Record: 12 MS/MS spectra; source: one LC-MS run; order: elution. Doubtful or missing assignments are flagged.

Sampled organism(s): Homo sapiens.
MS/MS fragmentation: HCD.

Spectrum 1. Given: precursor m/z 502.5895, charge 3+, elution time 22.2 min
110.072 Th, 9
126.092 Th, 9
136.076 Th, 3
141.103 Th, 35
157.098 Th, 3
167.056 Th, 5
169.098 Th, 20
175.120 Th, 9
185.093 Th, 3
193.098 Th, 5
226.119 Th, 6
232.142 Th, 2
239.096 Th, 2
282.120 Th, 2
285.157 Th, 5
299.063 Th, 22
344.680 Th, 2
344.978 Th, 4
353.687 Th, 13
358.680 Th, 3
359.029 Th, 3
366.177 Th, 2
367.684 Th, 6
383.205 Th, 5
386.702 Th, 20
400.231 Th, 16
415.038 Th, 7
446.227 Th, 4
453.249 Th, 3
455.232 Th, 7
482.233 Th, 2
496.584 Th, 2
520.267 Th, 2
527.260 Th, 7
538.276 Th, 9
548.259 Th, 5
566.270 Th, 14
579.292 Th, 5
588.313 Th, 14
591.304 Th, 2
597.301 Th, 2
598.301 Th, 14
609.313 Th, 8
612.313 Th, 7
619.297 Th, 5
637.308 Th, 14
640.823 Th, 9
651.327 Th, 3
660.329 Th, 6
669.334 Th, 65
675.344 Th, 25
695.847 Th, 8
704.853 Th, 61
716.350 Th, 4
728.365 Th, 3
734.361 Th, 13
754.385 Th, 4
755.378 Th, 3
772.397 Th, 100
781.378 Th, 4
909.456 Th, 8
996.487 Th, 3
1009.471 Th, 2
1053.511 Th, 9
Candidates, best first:
- PAGGK(ac)GSHPSSTPQR (0.99)
Formula: C62H100N22O22; Error: +5.6 ppm; Bond coverage: 12 of 14; Protein match: Spermatogenesis-associated protein 20 (SPATA20, Q8TB22)
Fragment annotation:
110.072 → Imm-H
126.092 → Imm-K(ac)-NH3
141.103 → a2
157.098 → int(PS-CO)
169.098 → b2
175.120 → y1
185.093 → int(PS)
226.119 → b3
282.120 → int(GSH)
285.157 → int(GGK(ac))
358.680 → b8-H2O 2+
367.684 → b8 2+
383.205 → y3-NH3
386.702 → y7 2+
400.231 → y3
446.227 → y8-H2O 2+
453.249 → b5
455.232 → y8 2+
496.584 → p-H2O 3+
527.260 → y10 2+
579.292 → b7-H2O
588.313 → y5
597.301 → b7
612.313 → y11 2+
640.823 → y12 2+
660.329 → y13-H2O 2+
669.334 → y13 2+
675.344 → y6
695.847 → y14-H2O 2+
704.853 → y14 2+
716.350 → b8-H2O
734.361 → b8
754.385 → y7-H2O
755.378 → y7-NH3
772.397 → y7
909.456 → y8
996.487 → y9
1053.511 → y10

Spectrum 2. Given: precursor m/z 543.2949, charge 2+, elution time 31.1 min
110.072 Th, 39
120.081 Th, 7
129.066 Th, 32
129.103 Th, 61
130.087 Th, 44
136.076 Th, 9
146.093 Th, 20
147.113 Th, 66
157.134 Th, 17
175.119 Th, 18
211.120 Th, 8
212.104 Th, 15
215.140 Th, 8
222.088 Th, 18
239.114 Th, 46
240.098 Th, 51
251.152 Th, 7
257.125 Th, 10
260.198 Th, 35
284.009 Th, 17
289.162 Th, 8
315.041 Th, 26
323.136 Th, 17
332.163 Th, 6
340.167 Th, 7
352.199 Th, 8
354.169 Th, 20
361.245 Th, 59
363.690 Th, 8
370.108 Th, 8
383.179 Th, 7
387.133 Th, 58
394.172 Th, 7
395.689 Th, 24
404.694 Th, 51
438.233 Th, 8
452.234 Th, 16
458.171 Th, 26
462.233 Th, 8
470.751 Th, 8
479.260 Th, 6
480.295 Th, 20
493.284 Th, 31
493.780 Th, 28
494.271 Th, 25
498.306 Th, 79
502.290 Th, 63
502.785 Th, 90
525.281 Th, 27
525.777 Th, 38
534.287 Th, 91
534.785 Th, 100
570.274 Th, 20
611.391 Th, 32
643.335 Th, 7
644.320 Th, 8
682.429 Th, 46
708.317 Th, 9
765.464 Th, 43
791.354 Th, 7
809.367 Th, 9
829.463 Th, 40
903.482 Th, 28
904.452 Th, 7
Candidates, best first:
- QQM(ox)ALHTLK (0.99)
Formula: C46H80N14O14S; Error: +4.9 ppm; Bond coverage: 8 of 8; Protein match: Spermatogenesis-associated protein 20 (SPATA20, Q8TB22)
Fragment annotation:
110.072 → Imm-H
129.103 → y1-H2O
130.087 → y1-NH3
147.113 → y1
215.140 → int(TL)
239.114 → b2-H2O
240.098 → b2-NH3
251.152 → int(LH)
257.125 → b2
260.198 → y2
332.163 → int(M(ox)AL)
352.199 → int(LHT)
354.169 → b6-H2O 2+
361.245 → y3
387.133 → b3-NH3
404.694 → b7-H2O 2+
458.171 → b4-NH3
470.751 → y8-NH3 2+
479.260 → y8 2+
480.295 → y4-H2O
498.306 → y4
534.287 → p-H2O 2+
534.785 → p-NH3 2+
570.274 → b5-H2O
611.391 → y5
682.429 → y6
708.317 → b6-NH3
765.464 → y7-CH4SO
809.367 → b7-NH3
829.463 → y7

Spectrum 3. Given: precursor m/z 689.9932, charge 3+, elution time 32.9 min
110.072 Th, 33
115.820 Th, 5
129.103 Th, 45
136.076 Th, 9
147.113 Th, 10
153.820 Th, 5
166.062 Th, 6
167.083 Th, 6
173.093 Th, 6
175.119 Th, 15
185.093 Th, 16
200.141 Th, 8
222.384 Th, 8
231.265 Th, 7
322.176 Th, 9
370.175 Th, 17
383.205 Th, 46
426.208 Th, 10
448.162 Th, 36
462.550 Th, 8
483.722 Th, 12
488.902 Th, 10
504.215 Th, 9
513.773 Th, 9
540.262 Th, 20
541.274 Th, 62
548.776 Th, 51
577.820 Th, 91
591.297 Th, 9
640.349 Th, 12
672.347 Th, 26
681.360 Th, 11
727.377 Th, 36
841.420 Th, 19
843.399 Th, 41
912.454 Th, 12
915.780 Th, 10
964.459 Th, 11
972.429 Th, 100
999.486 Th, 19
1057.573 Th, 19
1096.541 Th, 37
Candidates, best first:
- LKDDQDGAEPSANSVSAHNL (0.90)
Formula: C84H134N26O35; Error: +3.5 ppm; Bond coverage: 8 of 19; Protein match: Spermatogenesis-associated protein 20 (SPATA20, Q8TB22)
Fragment annotation:
110.072 → Imm-H
167.083 → int(PS-H2O)
185.093 → int(PS)
370.175 → int(PSAN)
383.205 → y3
540.262 → y11-NH3 2+
541.274 → y5
548.776 → y11 2+
640.349 → y6
727.377 → y7
841.420 → y8
912.454 → y9
972.429 → b9
999.486 → y10
1096.541 → y11

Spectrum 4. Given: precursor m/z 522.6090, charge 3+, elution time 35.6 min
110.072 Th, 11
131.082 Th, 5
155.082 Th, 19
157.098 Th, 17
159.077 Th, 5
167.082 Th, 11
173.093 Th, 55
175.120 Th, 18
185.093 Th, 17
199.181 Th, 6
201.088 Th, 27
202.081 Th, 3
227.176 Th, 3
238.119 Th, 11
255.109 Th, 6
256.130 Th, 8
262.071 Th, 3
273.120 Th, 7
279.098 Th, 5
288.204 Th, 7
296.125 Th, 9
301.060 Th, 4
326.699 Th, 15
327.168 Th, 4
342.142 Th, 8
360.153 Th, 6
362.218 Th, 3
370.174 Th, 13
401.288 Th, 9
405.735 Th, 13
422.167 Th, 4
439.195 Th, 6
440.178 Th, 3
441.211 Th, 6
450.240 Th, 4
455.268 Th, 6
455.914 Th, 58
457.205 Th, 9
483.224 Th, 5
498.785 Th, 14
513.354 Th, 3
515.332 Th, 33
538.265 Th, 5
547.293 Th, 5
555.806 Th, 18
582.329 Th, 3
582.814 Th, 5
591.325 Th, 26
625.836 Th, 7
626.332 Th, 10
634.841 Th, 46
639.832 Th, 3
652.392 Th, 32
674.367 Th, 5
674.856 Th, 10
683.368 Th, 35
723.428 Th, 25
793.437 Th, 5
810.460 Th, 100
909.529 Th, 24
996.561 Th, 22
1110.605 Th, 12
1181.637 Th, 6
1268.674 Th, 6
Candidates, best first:
- AEPSANSVSAHNLLR (0.99)
Formula: C65H108N22O23; Error: +6.0 ppm; Bond coverage: 13 of 14; Protein match: Spermatogenesis-associated protein 20 (SPATA20, Q8TB22)
Fragment annotation:
110.072 → Imm-H
131.082 → int(SA-CO)
157.098 → int(PS-CO)
159.077 → int(SA)
167.082 → int(PS-H2O)
173.093 → a2
175.120 → y1
185.093 → int(PS)
199.181 → int(LL-CO)
201.088 → b2
202.081 → int(NS)
227.176 → int(LL)
238.119 → int(PSA-H2O)
255.109 → int(SAN-H2O)
256.130 → int(PSA)
273.120 → int(SAN)
288.204 → y2
326.699 → y5 2+
360.153 → int(SANS)
362.218 → y6 2+
370.174 → int(PSAN)
401.288 → y3
405.735 → y7 2+
455.268 → y8 2+
455.914 → y13 3+
457.205 → int(PSANS)
498.785 → y9 2+
515.332 → y4
547.293 → y10-NH3 2+
555.806 → y10 2+
582.814 → y11-NH3 2+
591.325 → y11 2+
625.836 → y12-H2O 2+
626.332 → y12-NH3 2+
634.841 → y12 2+
652.392 → y5
674.367 → y13-H2O 2+
674.856 → y13-NH3 2+
683.368 → y13 2+
723.428 → y6
793.437 → y7-NH3
810.460 → y7
909.529 → y8
996.561 → y9
1110.605 → y10
1181.637 → y11
1268.674 → y12

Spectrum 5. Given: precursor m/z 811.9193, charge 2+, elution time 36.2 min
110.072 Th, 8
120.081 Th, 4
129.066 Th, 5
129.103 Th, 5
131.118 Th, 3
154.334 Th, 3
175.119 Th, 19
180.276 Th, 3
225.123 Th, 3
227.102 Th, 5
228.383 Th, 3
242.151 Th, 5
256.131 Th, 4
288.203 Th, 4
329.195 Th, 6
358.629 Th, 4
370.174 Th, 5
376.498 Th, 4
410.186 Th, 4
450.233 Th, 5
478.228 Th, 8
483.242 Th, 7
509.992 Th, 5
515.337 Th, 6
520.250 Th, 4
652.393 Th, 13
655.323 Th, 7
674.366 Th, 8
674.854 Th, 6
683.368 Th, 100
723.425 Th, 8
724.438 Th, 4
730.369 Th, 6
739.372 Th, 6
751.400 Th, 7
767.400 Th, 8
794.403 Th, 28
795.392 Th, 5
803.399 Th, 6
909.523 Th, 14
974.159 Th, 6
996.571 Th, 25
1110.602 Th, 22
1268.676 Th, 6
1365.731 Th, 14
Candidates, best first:
- GAEPSANSVSAHNLLR (0.99)
Formula: C67H111N23O24; Error: +4.2 ppm; Bond coverage: 11 of 15; Protein match: Spermatogenesis-associated protein 20 (SPATA20, Q8TB22)
Fragment annotation:
110.072 → Imm-H
129.066 → b2
175.119 → y1
227.102 → int(EP)
256.131 → int(PSA)
288.203 → y2
370.174 → int(PSAN)
515.337 → y4
652.393 → y5
674.366 → y13-H2O 2+
674.854 → y13-NH3 2+
683.368 → y13 2+
723.425 → y6
739.372 → y14-NH3 2+
803.399 → p-NH3 2+
909.523 → y8
996.571 → y9
1110.602 → y10
1268.676 → y12
1365.731 → y13

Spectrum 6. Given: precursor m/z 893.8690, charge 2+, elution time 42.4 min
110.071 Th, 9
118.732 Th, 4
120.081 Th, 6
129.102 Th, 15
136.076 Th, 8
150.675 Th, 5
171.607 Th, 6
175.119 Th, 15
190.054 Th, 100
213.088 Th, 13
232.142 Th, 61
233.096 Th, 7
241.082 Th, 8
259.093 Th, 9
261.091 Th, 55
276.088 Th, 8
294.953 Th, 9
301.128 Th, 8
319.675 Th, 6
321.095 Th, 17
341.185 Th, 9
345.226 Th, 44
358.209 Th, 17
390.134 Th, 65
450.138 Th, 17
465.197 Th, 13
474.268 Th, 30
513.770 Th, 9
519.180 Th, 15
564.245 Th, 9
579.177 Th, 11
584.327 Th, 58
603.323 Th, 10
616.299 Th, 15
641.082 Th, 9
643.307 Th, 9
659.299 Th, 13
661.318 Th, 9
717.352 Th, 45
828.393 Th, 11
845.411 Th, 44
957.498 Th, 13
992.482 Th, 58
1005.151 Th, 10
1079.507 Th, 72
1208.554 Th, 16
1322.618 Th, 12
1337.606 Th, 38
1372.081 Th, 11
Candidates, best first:
- (ac)-M(ox)MEEESFQNEEIGR (0.95)
- (ac)-MM(ox)EEESFQNEEIGR (0.05)
The peaks do not settle the modification site.
Formula: C72H111N19O30S2; Error: +2.7 ppm; Bond coverage: 12 of 13; Protein match: Spermatogenesis-associated protein 20 (SPATA20, Q8TB22)
Fragment annotation (best match):
120.081 → Imm-F
175.119 → y1
190.054 → b1
232.142 → y2
233.096 → int(ME-CO)
241.082 → int(EE-H2O)
259.093 → int(EE)
261.091 → int(ME)
321.095 → b2
345.226 → y3
390.134 → int(MEE)
450.138 → b3
474.268 → y4
519.180 → int(MEEE)
579.177 → b4
717.352 → y6
828.393 → y7-NH3
845.411 → y7
992.482 → y8
1079.507 → y9
1208.554 → y10
1337.606 → y11

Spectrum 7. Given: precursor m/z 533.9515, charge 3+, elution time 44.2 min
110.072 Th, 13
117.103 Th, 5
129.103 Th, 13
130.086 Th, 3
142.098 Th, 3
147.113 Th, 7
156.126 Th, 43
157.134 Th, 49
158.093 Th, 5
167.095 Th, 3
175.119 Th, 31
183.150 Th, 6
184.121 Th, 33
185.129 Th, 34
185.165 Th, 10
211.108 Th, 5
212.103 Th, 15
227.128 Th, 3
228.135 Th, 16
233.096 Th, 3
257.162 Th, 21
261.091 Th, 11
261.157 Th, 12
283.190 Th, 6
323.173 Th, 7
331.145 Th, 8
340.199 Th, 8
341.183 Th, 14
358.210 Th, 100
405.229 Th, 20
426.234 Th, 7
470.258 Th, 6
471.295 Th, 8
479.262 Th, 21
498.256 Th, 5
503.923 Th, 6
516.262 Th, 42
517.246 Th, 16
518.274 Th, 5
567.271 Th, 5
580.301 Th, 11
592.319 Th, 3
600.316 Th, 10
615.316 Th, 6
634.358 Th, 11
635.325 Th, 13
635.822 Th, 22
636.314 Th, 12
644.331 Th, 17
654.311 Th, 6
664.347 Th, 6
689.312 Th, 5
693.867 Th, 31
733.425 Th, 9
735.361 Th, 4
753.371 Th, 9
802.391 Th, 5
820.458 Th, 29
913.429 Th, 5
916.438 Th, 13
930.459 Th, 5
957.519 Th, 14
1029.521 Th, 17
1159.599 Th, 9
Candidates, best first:
- (carb)-LVQC(cam)VHSVYIPNK (0.99)
Formula: C71H114N20O20S; Error: +5.5 ppm; Bond coverage: 8 of 12; Protein match: Spermatogenesis-associated protein 20 (SPATA20, Q8TB22)
Fragment annotation:
110.072 → Imm-H
129.103 → a1
130.086 → y1-NH3
147.113 → y1
261.157 → y2
340.199 → y3-H2O
341.183 → y3-NH3
358.210 → y3
470.258 → y8-H2O 2+
471.295 → y4
479.262 → y8 2+
634.358 → y5
733.425 → y6
820.458 → y7
957.519 → y8

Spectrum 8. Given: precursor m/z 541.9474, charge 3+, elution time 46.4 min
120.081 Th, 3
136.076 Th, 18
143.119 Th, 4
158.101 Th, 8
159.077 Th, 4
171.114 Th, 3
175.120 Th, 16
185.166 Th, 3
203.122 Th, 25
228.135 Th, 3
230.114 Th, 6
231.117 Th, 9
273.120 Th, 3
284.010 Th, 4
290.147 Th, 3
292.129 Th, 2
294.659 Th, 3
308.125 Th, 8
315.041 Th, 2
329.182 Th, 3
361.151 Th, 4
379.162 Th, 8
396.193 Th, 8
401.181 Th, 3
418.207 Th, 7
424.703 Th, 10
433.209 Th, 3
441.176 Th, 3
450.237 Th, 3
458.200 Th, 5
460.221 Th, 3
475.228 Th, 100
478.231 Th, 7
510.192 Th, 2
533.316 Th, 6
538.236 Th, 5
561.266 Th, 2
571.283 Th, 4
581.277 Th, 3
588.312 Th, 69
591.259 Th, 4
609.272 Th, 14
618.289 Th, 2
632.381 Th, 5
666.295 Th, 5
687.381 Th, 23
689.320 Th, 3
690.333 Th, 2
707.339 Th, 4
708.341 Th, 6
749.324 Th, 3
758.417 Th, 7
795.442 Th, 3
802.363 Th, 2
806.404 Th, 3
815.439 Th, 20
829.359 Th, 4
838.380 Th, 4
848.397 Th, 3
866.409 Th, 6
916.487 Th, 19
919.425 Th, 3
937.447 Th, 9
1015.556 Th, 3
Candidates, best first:
- MVSGYAVTGAVLGQDR (0.99)
Formula: C69H114N20O23S; Error: +7.2 ppm; Bond coverage: 12 of 15; Protein match: Spermatogenesis-associated protein 20 (SPATA20, Q8TB22)
Fragment annotation:
136.076 → Imm-Y
143.119 → int(AV-CO)
159.077 → int(TG)
171.114 → int(AV)
175.120 → y1
203.122 → a2
228.135 → int(GAV)
230.114 → int(TGA)
231.117 → b2
273.120 → y2-NH3
290.147 → y2
292.129 → int(GYA)
294.659 → y5 2+
308.125 → int(SGY)
329.182 → int(AVTG)
379.162 → int(SGYA)
401.181 → y3-NH3
418.207 → y3
450.237 → y9-NH3 2+
458.200 → y4-NH3
475.228 → y4
538.236 → b5
571.283 → y5-NH3
581.277 → a6
588.312 → y5
591.259 → b6-H2O
609.272 → b6
687.381 → y6
690.333 → b7-H2O
708.341 → b7
758.417 → y7
815.439 → y8
848.397 → b9-H2O
866.409 → b9
916.487 → y9
937.447 → b10
1015.556 → y10

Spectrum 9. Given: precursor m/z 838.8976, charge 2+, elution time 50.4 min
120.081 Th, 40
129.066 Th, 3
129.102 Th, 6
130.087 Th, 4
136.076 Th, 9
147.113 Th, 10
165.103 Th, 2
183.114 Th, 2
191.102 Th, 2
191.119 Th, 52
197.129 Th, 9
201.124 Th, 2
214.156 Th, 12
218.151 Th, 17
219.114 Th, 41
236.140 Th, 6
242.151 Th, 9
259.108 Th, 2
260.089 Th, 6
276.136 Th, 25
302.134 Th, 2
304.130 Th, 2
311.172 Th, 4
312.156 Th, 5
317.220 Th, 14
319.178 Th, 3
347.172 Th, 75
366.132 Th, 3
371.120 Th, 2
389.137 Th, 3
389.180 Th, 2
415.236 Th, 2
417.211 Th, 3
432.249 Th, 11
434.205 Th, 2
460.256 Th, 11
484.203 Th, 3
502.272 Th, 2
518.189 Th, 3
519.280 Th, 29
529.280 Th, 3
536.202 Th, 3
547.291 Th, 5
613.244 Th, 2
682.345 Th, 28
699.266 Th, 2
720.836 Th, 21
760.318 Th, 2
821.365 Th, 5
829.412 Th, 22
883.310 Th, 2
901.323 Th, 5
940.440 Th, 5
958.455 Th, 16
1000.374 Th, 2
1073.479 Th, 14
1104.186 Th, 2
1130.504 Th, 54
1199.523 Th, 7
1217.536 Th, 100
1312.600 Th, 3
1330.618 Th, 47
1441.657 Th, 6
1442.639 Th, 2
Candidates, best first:
- AFQLSGDEFYSDVAK (0.99)
Formula: C76H109N17O26; Error: +4.6 ppm; Bond coverage: 13 of 14; Protein match: Spermatogenesis-associated protein 20 (SPATA20, Q8TB22)
Fragment annotation:
120.081 → Imm-F
129.102 → y1-H2O
130.087 → y1-NH3
136.076 → Imm-Y
147.113 → y1
191.119 → a2
201.124 → y2-NH3
214.156 → int(QL-CO)
218.151 → y2
219.114 → b2
242.151 → int(QL)
260.089 → int(SGD)
276.136 → int(FQ)
302.134 → int(SDV)
317.220 → y3
319.178 → a3
347.172 → b3
366.132 → int(YSD)
432.249 → y4
460.256 → b4
519.280 → y5
529.280 → b5-H2O
547.291 → b5
682.345 → y6
720.836 → y13-H2O 2+
829.412 → y7
940.440 → y8-H2O
958.455 → y8
1073.479 → y9
1130.504 → y10
1199.523 → y11-H2O
1217.536 → y11
1312.600 → y12-H2O
1330.618 → y12
1441.657 → y13-NH3

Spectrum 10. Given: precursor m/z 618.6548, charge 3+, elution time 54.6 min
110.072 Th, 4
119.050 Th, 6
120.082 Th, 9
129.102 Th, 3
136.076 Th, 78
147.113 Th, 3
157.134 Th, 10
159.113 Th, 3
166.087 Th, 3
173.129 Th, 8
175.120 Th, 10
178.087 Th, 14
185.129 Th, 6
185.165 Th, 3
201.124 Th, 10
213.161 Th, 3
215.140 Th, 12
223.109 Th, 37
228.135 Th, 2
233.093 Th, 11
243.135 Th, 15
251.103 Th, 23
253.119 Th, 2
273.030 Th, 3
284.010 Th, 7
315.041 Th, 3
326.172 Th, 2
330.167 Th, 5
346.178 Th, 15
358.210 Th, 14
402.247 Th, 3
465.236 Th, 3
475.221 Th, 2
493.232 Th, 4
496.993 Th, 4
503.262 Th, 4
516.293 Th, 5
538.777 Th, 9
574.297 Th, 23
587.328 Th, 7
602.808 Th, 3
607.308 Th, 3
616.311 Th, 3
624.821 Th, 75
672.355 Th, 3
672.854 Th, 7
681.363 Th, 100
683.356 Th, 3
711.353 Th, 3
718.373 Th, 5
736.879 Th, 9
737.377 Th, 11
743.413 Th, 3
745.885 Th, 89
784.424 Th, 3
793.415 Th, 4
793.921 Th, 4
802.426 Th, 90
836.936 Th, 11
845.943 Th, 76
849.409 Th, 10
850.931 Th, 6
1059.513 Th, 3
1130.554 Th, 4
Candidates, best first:
- YSLELTAARFGLDVEAV (0.70)
Fragment annotation:
120.082 → Imm-F
136.076 → Imm-Y
223.109 → a2
251.103 → b2
503.262 → b9 2+
538.777 → y10 2+
574.297 → y11 2+
616.311 → y12-NH3 2+
624.821 → y12 2+
672.355 → y13-H2O 2+
672.854 → y13-NH3 2+
681.363 → y13 2+
736.879 → y14-H2O 2+
737.377 → y14-NH3 2+
745.885 → y14 2+
793.415 → y15-H2O 2+
793.921 → y15-NH3 2+
802.426 → y15 2+
836.936 → y16-H2O 2+
845.943 → y16 2+
1130.554 → y11-NH3

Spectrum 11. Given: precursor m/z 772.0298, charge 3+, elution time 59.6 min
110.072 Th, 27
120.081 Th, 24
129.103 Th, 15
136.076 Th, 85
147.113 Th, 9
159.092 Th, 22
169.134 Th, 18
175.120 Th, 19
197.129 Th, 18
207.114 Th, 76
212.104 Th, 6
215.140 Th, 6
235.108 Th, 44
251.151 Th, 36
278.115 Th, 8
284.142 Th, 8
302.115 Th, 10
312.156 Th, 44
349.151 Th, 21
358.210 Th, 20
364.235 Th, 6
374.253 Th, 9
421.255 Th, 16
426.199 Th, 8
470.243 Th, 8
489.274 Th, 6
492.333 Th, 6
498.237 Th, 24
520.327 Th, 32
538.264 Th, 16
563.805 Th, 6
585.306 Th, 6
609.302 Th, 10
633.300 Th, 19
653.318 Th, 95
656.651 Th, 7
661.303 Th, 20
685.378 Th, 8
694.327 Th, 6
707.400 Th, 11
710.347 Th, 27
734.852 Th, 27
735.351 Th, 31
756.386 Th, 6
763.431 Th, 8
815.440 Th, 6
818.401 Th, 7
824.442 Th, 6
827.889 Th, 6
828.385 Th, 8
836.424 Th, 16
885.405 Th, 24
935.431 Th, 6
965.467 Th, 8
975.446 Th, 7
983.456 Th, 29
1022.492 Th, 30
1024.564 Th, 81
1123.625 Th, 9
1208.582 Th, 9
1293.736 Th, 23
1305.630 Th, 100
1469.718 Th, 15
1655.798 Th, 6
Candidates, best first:
- AYNPVDWYPWGQ(deam)EAFDKAR (0.99)
Formula: C109H144N26O31; Error: +8.0 ppm; Bond coverage: 13 of 18; Protein match: Spermatogenesis-associated protein 20 (SPATA20, Q8TB22)
Fragment annotation:
120.081 → Imm-F
136.076 → Imm-Y
159.092 → Imm-W
169.134 → int(PV-CO)
175.120 → y1
197.129 → int(PV)
207.114 → a2
212.104 → int(NP)
235.108 → b2
278.115 → int(YN)
284.142 → int(PW)
302.115 → int(DW)
312.156 → int(PVD)
349.151 → b3
374.253 → y3
426.199 → int(NPVD)
489.274 → y4
498.237 → int(PVDW)
653.318 → y11 2+
661.303 → int(PVDWY)
734.852 → y12 2+
735.351 → y12 2+ M+1
827.889 → y13 2+
828.385 → y13 2+ M+1
836.424 → y7
885.405 → y14 2+
965.467 → y8
983.456 → y16 2+
1022.492 → y9
1208.582 → y10
1305.630 → y11

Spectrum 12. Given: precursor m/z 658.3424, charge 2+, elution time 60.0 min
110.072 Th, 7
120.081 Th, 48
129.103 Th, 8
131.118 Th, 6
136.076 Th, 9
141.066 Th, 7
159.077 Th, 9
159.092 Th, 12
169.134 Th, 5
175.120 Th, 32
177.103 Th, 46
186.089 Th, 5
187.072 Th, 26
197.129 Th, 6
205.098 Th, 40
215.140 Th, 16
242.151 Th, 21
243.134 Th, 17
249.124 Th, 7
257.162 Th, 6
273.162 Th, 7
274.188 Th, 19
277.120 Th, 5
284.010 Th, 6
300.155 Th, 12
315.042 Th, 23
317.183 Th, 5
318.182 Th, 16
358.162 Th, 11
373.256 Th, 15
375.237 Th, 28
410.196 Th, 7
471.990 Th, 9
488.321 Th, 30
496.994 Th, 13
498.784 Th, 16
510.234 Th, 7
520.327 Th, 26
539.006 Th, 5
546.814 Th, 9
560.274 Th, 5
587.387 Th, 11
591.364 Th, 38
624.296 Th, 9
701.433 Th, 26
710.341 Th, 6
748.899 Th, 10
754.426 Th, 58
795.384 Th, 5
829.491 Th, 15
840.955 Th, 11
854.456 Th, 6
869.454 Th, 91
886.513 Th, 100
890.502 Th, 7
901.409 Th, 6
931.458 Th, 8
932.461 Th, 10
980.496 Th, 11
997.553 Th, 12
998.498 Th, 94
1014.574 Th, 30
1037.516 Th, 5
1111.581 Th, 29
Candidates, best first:
- GFLEDYAFVVR (0.99)
Formula: C63H90N14O17; Error: +7.1 ppm; Bond coverage: 9 of 10; Protein match: Spermatogenesis-associated protein 20 (SPATA20, Q8TB22)
Fragment annotation:
120.081 → Imm-F
136.076 → Imm-Y
175.120 → y1
177.103 → a2
205.098 → b2
215.140 → int(LE-CO)
243.134 → int(LE)
257.162 → y2-NH3
274.188 → y2
318.182 → b3
358.162 → int(LED)
373.256 → y3
520.327 → y4
591.364 → y5
754.426 → y6
869.454 → y7
980.496 → y8-H2O
998.498 → y8
1111.581 → y9